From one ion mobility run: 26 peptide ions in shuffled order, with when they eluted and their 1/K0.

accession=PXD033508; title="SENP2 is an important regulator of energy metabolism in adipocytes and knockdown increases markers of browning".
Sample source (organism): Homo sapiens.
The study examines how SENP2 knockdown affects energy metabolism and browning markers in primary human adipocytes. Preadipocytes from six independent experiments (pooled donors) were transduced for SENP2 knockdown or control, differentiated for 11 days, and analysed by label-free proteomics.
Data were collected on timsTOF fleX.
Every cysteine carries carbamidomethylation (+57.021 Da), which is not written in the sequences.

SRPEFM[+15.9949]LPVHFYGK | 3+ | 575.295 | 41.4 min | 0.841
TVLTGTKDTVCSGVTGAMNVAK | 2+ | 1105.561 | 31.3 min | 1.243
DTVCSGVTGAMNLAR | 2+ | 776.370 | 33.6 min | 0.997
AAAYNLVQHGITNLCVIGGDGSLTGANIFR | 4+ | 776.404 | 70.3 min | 0.988
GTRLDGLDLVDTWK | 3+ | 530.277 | 50.6 min | 0.798
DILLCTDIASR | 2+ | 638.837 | 39.4 min | 0.938
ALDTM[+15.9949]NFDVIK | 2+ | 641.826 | 35.5 min | 0.932
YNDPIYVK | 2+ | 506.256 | 18.5 min | 0.812
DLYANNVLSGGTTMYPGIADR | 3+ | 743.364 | 51.5 min | 0.907
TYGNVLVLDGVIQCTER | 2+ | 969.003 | 55.7 min | 1.148
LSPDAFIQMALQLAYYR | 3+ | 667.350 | 81.1 min | 0.896
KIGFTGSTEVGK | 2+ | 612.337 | 9.4 min | 0.885
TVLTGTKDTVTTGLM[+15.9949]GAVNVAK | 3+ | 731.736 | 34.8 min | 1.019
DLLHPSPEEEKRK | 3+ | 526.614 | 6.5 min | 0.768
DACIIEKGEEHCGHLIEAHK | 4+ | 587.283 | 12.5 min | 0.821
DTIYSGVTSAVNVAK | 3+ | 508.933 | 36.5 min | 0.821
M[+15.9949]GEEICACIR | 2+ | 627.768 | 15.6 min | 0.892
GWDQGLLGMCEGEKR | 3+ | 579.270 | 39.6 min | 0.846
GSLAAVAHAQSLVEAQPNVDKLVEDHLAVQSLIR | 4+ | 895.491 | 63.5 min | 1.072
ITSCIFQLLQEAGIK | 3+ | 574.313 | 79.7 min | 0.790
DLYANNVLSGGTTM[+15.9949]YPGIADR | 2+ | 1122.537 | 44.7 min | 1.206
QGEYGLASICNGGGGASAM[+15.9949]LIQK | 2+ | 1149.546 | 38.5 min | 1.200
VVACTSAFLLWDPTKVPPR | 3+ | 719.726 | 59.4 min | 0.937
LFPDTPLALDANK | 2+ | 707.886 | 47.0 min | 0.982
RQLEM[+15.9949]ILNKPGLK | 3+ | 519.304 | 16.0 min | 0.797
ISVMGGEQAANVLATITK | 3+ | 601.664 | 63.0 min | 0.865